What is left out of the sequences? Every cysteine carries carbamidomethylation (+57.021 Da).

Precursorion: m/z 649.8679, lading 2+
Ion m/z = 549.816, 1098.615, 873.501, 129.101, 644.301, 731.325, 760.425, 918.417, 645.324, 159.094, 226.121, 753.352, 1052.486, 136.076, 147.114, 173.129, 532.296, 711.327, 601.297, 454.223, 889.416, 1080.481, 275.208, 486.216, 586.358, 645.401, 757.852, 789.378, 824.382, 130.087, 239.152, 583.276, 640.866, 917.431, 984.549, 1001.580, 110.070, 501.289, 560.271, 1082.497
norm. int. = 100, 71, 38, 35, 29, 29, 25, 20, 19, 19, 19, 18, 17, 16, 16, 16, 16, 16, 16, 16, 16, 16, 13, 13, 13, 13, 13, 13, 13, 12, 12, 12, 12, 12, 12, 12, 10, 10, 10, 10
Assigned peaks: y_1 (147.114); y_2 (275.208); y_5 (645.401); y_6 (760.425); y_7 (873.501); y_8 (1001.580); y_8²⁺ (501.289); y_9 (1098.615); y_9²⁺ (549.816); y_1-NH3 (130.087); y_8-NH3 (984.549); a_2 (173.129); p-H2O²⁺ (640.866); internal PQ (226.121); internal PQLDE (583.276)
Candidates, best first:
1. SLPQLDEQIKK (prob. 99%)
Calculated monoisotopic mass: 1297.7242 Da
Intensity explained: 48%
Backbone bonds with an ion: 7 of 10
Stretches of unproven order: S1-L2, E7-I9

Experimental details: Source organism: Cyprinus carpio. Proteolysis was carried out with trypsin. The mass spectrometer was TripleTOF 5600.